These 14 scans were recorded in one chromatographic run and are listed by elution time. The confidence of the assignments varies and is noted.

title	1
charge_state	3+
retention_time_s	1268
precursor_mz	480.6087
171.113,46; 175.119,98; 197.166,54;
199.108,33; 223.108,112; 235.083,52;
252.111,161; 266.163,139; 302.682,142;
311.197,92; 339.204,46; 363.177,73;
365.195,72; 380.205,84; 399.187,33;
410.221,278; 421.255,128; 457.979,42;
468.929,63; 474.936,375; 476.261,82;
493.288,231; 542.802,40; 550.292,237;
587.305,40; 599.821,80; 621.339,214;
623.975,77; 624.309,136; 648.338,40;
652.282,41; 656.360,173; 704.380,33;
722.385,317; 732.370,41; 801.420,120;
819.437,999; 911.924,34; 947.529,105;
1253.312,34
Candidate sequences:
1. KLNHKPTAEFVR (almost certain, 99%)
PTMs: none | Intensity explained: 84% | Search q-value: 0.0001
Matched peaks:
mz,ion
171.113,int(PT-CO)
175.119,y1
199.108,int(PT)
252.111,int(NH)
266.163,int(HK)
302.682,b5-NH3^2
311.197,b5^2
339.204,b3-NH3
365.195,int(LNH)
380.205,int(NHK)
399.187,int(PTAE)
410.221,y7^2
421.255,y3
474.936,prec-NH3^3
476.261,b4-NH3
493.288,b4
542.802,y9^2
550.292,y4
599.821,y10^2
621.339,y5
656.360,y11^2
704.380,y6-H2O
722.385,y6
801.420,y7-H2O
819.437,y7
947.529,y8

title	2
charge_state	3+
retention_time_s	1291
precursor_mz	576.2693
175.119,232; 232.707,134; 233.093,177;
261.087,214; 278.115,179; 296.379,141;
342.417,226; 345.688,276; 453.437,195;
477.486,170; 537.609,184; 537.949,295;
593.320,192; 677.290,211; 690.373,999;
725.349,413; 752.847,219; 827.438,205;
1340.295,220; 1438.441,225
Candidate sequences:
1. YNSEYVGSHPPPHSR (highly likely, 90%)
PTMs: none | Intensity explained: 53% | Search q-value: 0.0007
Matched peaks:
mz,ion
175.119,y1
261.087,b2-NH3
278.115,b2
345.688,y6^2
593.320,y5
690.373,y6
725.349,y13^2
827.438,y7

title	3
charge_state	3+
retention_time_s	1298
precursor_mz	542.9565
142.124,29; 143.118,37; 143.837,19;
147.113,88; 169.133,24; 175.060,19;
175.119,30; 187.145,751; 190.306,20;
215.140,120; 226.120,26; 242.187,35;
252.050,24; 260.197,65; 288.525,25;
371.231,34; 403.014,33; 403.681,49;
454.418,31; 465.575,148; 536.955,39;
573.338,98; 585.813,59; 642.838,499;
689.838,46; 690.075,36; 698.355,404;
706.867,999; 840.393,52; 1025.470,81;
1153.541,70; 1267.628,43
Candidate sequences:
1. TLQNTRPQDGGAQLK (highly likely, 90%)
PTMs: none | Intensity explained: 80% | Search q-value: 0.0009
Matched peaks:
mz,ion
147.113,y1
187.145,a2
215.140,b2
226.120,int(PQ)
242.187,y2-H2O
260.197,y2
371.231,y3-NH3
536.955,prec-H2O^3
573.338,y6
585.813,y11^2
642.838,y12^2
698.355,y13-NH3^2
706.867,y13^2

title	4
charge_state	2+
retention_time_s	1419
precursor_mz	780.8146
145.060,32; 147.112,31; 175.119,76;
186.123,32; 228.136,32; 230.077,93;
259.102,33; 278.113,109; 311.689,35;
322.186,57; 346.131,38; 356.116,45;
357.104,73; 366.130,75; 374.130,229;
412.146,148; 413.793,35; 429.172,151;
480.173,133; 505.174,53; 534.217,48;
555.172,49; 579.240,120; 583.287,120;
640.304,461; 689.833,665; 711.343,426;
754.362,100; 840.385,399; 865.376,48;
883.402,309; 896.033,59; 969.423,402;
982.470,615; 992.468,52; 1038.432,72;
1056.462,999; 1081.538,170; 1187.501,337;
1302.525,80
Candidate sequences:
1. GSNDMSEEAGSSSFR (almost certain, 99%)
PTMs: none | Intensity explained: 56% | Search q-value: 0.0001
Matched peaks:
mz,ion
145.060,b2
175.119,y1
230.077,int(ND)
259.102,b3
322.186,y2
356.116,b4-H2O
357.104,b4-NH3
374.130,b4
505.174,b5
583.287,y5
640.304,y6
711.343,y7
840.385,y8
969.423,y9
1056.462,y10
1187.501,y11
1302.525,y12

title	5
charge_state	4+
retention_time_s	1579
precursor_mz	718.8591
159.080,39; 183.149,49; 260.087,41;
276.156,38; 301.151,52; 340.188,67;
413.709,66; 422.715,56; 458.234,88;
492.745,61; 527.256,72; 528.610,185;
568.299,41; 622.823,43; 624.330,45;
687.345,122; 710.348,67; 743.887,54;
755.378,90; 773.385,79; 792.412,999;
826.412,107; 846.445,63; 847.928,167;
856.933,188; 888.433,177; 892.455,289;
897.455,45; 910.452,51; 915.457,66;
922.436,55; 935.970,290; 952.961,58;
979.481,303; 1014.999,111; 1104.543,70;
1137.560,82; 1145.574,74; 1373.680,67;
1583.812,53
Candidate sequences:
1. ESVKPTMAASSAEPIEVEKPKEEEEK (almost certain, 99%)
PTMs: none | Intensity explained: 85% | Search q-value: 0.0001
Matched peaks:
mz,ion
276.156,y2
340.188,int(EPI)
413.709,b8-H2O^2
422.715,b8^2
458.234,b9^2
492.745,b10-H2O^2
528.610,y13^3
568.299,int(PIEVE)
622.823,y10^2
624.330,b6-H2O
687.345,y11^2
743.887,y12^2
755.378,b7-H2O
773.385,b7
792.412,y13^2
826.412,b8-H2O
847.928,y14-H2O^2
856.933,y14^2
888.433,y7
892.455,y15^2
897.455,b9-H2O
915.457,b9
935.970,y16^2
979.481,y17^2
1014.999,y18^2
1145.574,y9
1373.680,y11
1583.812,y13

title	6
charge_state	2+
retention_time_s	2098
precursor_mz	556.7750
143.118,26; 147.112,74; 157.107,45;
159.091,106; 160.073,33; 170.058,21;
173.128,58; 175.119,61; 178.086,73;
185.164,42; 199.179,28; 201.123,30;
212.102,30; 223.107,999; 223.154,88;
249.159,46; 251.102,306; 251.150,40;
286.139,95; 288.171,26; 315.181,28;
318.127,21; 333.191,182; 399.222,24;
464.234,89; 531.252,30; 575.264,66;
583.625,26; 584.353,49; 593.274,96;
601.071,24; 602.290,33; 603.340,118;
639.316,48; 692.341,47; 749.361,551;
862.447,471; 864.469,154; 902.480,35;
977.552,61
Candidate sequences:
1. SYLGVEMWK (almost certain, 99%)
PTMs: none | Intensity explained: 72% | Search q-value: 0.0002
Matched peaks:
mz,ion
147.112,y1
159.091,immonium W
223.107,a2
251.102,b2
286.139,int(GVE)
315.181,y2-H2O
318.127,int(MW)
333.191,y2
399.222,int(LGVE)
464.234,y3
575.264,y4-H2O
593.274,y4
692.341,y5
749.361,y6
862.447,y7

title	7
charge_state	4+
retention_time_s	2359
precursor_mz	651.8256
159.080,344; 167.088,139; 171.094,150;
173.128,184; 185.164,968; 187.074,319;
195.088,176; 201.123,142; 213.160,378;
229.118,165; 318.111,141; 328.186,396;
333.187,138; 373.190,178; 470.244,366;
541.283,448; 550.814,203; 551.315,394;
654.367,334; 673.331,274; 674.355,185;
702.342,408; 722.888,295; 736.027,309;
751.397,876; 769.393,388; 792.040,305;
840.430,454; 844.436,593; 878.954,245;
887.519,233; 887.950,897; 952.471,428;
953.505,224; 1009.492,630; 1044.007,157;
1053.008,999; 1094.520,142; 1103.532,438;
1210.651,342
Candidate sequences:
1. VLDATSNESWGPHGSLLADIAHASR (almost certain, 99%)
PTMs: none | Intensity explained: 82% | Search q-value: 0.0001
Matched peaks:
mz,ion
173.128,int(SL-CO)
185.164,a2
195.088,int(HG)
201.123,int(SL)
213.160,b2
229.118,int(LD)
328.186,b3
333.187,y3
470.244,y4
541.283,y5
654.367,y6
673.331,y19^3
674.355,y13^2
702.342,y20^3
722.888,y14^2
736.027,y21^3
751.397,y15^2
769.393,y7
840.430,y8
844.436,y16^2
887.950,y17^2
952.471,y18^2
953.505,y9
1009.492,y19^2
1044.007,y20-H2O^2
1053.008,y20^2
1094.520,y21-H2O^2
1103.532,y21^2
1210.651,y12

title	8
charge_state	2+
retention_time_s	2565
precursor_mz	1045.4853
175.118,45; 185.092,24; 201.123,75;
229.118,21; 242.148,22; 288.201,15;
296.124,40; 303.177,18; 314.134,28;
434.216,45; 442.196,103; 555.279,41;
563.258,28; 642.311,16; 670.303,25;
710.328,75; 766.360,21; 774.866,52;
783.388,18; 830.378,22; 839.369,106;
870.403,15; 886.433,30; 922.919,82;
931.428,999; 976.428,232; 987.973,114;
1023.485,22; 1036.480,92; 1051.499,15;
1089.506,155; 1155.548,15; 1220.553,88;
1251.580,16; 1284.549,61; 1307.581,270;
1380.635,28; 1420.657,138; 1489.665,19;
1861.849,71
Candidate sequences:
1. DIPSEQLSMLHEFEMQR (almost certain, 99%)
PTMs: none | Intensity explained: 91% | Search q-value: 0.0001
Matched peaks:
mz,ion
175.118,y1
185.092,int(PS)
201.123,a2
229.118,b2
242.148,int(QL)
296.124,int(PSE-H2O)
303.177,y2
314.134,int(PSE)
434.216,y3
555.279,int(PSEQL)
563.258,y4
642.311,a6
670.303,b6
710.328,y5
766.360,b7-NH3
774.866,y12^2
783.388,b7
830.378,y13-H2O^2
839.369,y6
922.919,y15-NH3^2
931.428,y15^2
976.428,y7
987.973,y16^2
1036.480,prec-H2O^2
1089.506,y8
1220.553,y9
1251.580,b11
1307.581,y10
1380.635,b12
1420.657,y11
1861.849,y15

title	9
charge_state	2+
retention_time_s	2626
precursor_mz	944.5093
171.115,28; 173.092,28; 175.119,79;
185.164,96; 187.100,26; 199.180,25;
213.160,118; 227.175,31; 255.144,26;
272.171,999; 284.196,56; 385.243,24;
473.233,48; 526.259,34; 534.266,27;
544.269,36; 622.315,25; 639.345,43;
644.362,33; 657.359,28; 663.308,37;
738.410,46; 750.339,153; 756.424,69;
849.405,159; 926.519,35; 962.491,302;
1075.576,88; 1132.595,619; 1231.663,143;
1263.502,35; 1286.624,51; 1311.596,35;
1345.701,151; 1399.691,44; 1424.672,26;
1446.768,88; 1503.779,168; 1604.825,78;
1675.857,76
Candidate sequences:
1. LAGVTNTVHSYDILTRK (about even, 55%)
2. other (about even, 45%)
Matched peaks:
mz,ion
639.345,b7-H2O
657.359,b7
738.410,b8-H2O
756.424,b8
962.491,b10-H2O
1132.595,y9
1231.663,y10
1446.768,y12

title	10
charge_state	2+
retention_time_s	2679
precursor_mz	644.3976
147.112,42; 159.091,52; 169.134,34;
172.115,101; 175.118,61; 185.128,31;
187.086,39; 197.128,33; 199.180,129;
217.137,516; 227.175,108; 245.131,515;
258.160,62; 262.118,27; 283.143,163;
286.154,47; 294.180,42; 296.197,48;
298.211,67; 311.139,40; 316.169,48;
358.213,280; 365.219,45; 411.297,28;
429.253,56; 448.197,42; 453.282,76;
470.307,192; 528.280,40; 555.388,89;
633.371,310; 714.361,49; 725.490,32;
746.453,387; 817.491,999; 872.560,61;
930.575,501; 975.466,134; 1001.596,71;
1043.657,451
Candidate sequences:
1. MILIALYPVVR (almost certain, 99%)
PTMs: none | Intensity explained: 78% | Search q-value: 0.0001
Matched peaks:
mz,ion
169.134,int(PV-CO)
175.118,y1
185.128,int(IA)
197.128,int(PV)
199.180,int(IL-CO)
217.137,a2
227.175,int(IL)
245.131,b2
296.197,int(PVV)
298.211,int(LIA)
358.213,b3
365.219,y6-NH3^2
411.297,int(ILIA)
470.307,y4
633.371,y5
746.453,y6
817.491,y7
930.575,y8
1043.657,y9
Probably co-isolated: VWEFGIPVVIK, 2+, precursor 643.88. Ions: y1 147.112, b2 286.154, y5 555.388, y7 725.490, y8 872.560, y9 1001.596

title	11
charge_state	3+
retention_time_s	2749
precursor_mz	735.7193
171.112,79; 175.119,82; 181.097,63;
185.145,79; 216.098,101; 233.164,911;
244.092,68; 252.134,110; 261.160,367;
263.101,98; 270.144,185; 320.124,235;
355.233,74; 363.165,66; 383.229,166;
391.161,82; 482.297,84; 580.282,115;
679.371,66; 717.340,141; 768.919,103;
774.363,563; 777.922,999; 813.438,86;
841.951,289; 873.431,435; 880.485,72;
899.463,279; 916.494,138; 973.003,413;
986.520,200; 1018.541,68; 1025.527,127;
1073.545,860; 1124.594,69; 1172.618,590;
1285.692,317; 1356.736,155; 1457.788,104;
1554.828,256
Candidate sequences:
1. FLFDGAPTALVSLVGHNQYR (almost certain, 99%)
PTMs: none | Intensity explained: 89% | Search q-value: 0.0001
Matched peaks:
mz,ion
175.119,y1
233.164,a2
244.092,int(DGA)
252.134,int(APT-H2O)
261.160,b2
263.101,int(FD)
270.144,int(APT)
320.124,int(FDG)
383.229,int(PTAL)
391.161,int(FDGA)
482.297,int(PTALV)
580.282,b5
717.340,y5
768.919,y14-H2O^2
774.363,y6
777.922,y14^2
813.438,b16^2
841.951,y16^2
873.431,y7
899.463,y17^2
973.003,y18^2
986.520,y8
1073.545,y9
1172.618,y10
1285.692,y11
1356.736,y12
1457.788,y13
1554.828,y14

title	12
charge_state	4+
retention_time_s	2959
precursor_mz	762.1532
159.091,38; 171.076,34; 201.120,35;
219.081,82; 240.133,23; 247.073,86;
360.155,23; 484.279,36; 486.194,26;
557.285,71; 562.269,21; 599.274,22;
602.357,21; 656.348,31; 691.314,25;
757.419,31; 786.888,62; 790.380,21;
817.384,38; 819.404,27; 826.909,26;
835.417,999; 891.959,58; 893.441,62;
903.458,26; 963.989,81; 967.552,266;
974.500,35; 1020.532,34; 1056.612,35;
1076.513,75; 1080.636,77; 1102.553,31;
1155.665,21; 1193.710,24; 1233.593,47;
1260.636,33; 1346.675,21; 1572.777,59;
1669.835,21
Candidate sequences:
1. MKPVESFWALAYGGPMSLLPLTVSSVHK (highly likely, 90%)
PTMs: none | Intensity explained: 22% | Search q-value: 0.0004
Matched peaks:
mz,ion
159.091,immonium W
484.279,y9^2
757.419,y7
819.404,b7
967.552,y9
1076.513,b9
1080.636,y10
1193.710,y11
1260.636,b11
Probably co-isolated: DMLGSLPPEIMQALVEHYSR, 3+, precursor 762.71. Ions: b2 247.073, b3 360.155, y4 562.269, y5 691.314, y6 790.380, y7 903.458, y8 974.500, y9 1102.553, y10 1233.593, y11 1346.675, y13 1572.777, y14 1669.835

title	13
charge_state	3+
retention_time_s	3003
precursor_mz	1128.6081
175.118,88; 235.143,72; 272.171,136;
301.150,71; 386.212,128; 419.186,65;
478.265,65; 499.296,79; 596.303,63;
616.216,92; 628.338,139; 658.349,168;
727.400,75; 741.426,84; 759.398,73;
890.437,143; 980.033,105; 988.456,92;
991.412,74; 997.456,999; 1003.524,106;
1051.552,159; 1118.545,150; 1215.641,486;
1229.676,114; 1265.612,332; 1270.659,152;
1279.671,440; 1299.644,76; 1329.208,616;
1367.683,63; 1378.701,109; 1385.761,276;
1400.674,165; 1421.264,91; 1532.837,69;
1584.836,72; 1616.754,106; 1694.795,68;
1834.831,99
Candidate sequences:
1. ITGVGDAIVQGTEALAQGVAFGVSGVVTKPVESAR (highly likely, 90%)
PTMs: none | Intensity explained: 43% | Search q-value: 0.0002
Matched peaks:
mz,ion
175.118,y1
301.150,int(GVSG)
596.303,b7-H2O
658.349,y6
727.400,b8
980.033,y20^2
1215.641,y25^2
1229.676,y12
1270.659,y26-H2O^2
1279.671,y26^2
1329.208,y27^2
1385.761,y14
1421.264,y29^2
1532.837,y15

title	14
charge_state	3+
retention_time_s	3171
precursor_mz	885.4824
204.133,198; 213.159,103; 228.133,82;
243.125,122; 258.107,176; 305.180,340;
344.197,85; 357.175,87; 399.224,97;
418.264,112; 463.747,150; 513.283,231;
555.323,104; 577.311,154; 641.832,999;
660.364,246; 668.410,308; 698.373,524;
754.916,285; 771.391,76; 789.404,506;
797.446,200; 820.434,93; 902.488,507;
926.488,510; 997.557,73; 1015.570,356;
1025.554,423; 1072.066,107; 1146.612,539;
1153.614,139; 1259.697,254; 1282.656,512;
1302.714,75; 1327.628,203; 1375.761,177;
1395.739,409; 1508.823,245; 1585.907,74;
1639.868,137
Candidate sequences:
1. RIDVAIEEVQELIMLLENQITGK (almost certain, 99%)
PTMs: none | Intensity explained: 91% | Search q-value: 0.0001
Matched peaks:
mz,ion
204.133,y2
228.133,int(VQ)
258.107,int(QE)
305.180,y3
357.175,int(EVQ)
399.224,b7^2
418.264,y4
463.747,b8^2
513.283,b9^2
555.323,b5
577.311,b10^2
641.832,b11^2
660.364,y6
668.410,b6
698.373,b12^2
754.916,b13^2
771.391,y7-H2O
789.404,y7
797.446,b7
820.434,b14^2
902.488,y8
926.488,b8
997.557,y9-H2O
1015.570,y9
1025.554,b9
1146.612,y10
1153.614,b10
1259.697,y11
1282.656,b11
1395.739,b12
1508.823,b13
1639.868,b14

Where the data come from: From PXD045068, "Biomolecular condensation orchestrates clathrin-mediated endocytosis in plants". Sampled organism(s): Arabidopsis thaliana. The study asks how the disordered TPLATE complex subunits AtEH1 and AtEH2 drive biomolecular condensation during clathrin-mediated endocytosis in plants. Proximity labelling with AtEH1 fused to TurboID in Arabidopsis cell suspension cultures identified proximal proteins, compared against a large set of TurboID experiments with unrelated baits. PSB-D Arabidopsis cell suspension cultures expressing AtEH1-linker-TurboID; biotinylated proteins streptavidin-enriched and digested; LC-MS/MS on Q Exactive; Mascot search; enrichment scored against unrelated-bait TurboID datasets. Recorded for this sample: strain: PSB-D; material: cell suspension culture. Proteins were digested with trypsin. The measurements were made on Q Exactive.